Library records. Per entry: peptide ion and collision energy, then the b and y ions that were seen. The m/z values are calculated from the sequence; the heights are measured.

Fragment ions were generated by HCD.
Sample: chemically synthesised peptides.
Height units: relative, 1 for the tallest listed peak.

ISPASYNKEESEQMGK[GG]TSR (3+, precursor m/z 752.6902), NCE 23
m=201.123;h=0.19 b2
m=363.199;h=0.04 y3
m=397.203;h=0.04 y6(2+)
m=569.269;h=0.04 y9(2+)
m=662.358;h=0.23 y5
m=668.307;h=0.04 b12(2+)
m=732.336;h=0.12 b13(2+)
m=793.398;h=0.19 y6
m=797.856;h=0.08 b14(2+)
m=819.381;h=0.04 y13(2+)
m=900.913;h=0.08 y14(2+)
m=921.457;h=0.08 y7
m=944.429;h=0.27 y15(2+)
m=979.947;h=0.12 y16(2+)
m=1028.474;h=1.00 y17(2+)
m=1071.990;h=0.12 y18(2+)

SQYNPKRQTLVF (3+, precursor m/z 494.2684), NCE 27
m=166.086;h=0.90 y1
m=216.098;h=0.52 b2
m=265.155;h=0.12 y2
m=379.161;h=0.08 b3
m=493.204;h=0.06 b4
m=494.801;h=0.15 y8(2+)
m=551.822;h=0.11 y9(2+)
m=608.825;h=0.37 b10(2+)
m=633.354;h=1.00 y10(2+)
m=658.359;h=0.42 b11(2+)
m=697.383;h=0.07 y11(2+)
m=763.446;h=0.02 y6
m=988.594;h=0.06 y8

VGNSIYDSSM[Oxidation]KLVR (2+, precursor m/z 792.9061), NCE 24
m=136.074;h=0.01 imm Y
m=175.119;h=0.18 y1
m=271.140;h=0.07 b3
m=274.187;h=0.07 y2
m=358.172;h=0.16 b4
m=387.271;h=0.08 y3
m=471.256;h=0.14 b5
m=515.366;h=0.01 y4
m=557.782;h=0.05 y9(2+)
m=614.324;h=0.08 y10(2+)
m=634.320;h=0.03 b6
m=657.840;h=0.18 y11(2+)
m=662.402;h=0.03 y5
m=714.861;h=0.26 y12(2+)
m=743.372;h=0.23 y13(2+)
m=749.346;h=0.15 b7
m=749.434;h=0.07 y6
m=836.378;h=0.01 b8
m=836.466;h=0.32 y7
m=951.493;h=0.32 y8
m=1114.556;h=1.00 y9
m=1198.541;h=0.03 b11
m=1227.640;h=0.14 y10
m=1311.625;h=0.04 b12
m=1314.672;h=0.05 y11
m=1410.693;h=0.09 b13

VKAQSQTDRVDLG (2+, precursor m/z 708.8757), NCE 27
m=189.123;h=0.04 y2
m=228.171;h=0.37 b2
m=299.208;h=0.11 b3
m=427.266;h=0.07 b4
m=507.770;h=0.08 b9(2+)
m=514.298;h=0.03 b5
m=557.304;h=0.14 b10(2+)
m=559.320;h=0.14 y5
m=595.294;h=0.02 y11(2+)
m=614.818;h=0.72 b11(2+)
m=642.357;h=0.04 b6
m=659.341;h=0.52 y12(2+)
m=671.360;h=0.48 b12(2+)
m=674.347;h=0.07 y6
m=743.405;h=0.01 b7
m=775.394;h=0.14 y7
m=858.432;h=0.07 b8
m=903.453;h=0.12 y8
m=990.485;h=0.41 y9
m=1014.533;h=0.03 b9
m=1113.601;h=0.02 b10
m=1118.544;h=0.27 y10
m=1189.581;h=1.00 y11
m=1228.628;h=0.03 b11

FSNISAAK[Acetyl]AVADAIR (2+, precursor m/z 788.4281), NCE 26
m=175.119;h=0.07 y1
m=235.108;h=0.03 b2
m=288.203;h=0.03 y2
m=349.151;h=0.30 b3
m=359.240;h=0.09 y3
m=462.235;h=0.12 b4
m=474.267;h=0.11 y4
m=545.304;h=0.24 y5
m=549.267;h=0.06 b5
m=614.356;h=0.02 y12(2+)
m=620.304;h=0.05 b6
m=644.373;h=0.19 y6
m=691.341;h=0.05 b7
m=715.410;h=0.38 y7
m=861.446;h=0.07 b8
m=885.515;h=0.31 y8
m=932.484;h=0.04 b9
m=956.552;h=0.44 y9
m=1027.589;h=0.38 y10
m=1031.552;h=0.03 b10
m=1102.589;h=0.02 b11
m=1114.621;h=1.00 y11
m=1227.706;h=0.09 y12
m=1341.749;h=0.02 y13
m=1428.781;h=0.02 y14